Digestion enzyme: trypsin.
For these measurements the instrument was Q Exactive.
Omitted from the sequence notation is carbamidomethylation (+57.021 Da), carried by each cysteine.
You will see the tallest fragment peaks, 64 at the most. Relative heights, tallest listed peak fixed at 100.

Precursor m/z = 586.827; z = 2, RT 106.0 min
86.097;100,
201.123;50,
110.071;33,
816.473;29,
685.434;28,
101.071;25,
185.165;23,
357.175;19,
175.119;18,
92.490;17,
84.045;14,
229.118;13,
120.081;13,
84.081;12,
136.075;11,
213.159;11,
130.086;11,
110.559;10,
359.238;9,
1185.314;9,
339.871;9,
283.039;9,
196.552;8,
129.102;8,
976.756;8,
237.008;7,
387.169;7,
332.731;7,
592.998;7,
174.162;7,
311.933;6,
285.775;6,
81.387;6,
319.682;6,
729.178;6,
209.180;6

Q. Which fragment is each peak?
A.
175.119  y1 +R
359.238  y3 +AL
685.434  y6 +VNI
816.473  y7 +M
229.118  b2 +DL
357.175  b3 +Q
201.123  a2
84.045  Q-NH3 immonium
86.097  L/I immonium
101.071  Q immonium

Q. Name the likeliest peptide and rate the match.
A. DLQMVNIALR
Estimated confidence: confident, 99%

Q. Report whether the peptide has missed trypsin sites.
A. None were missed.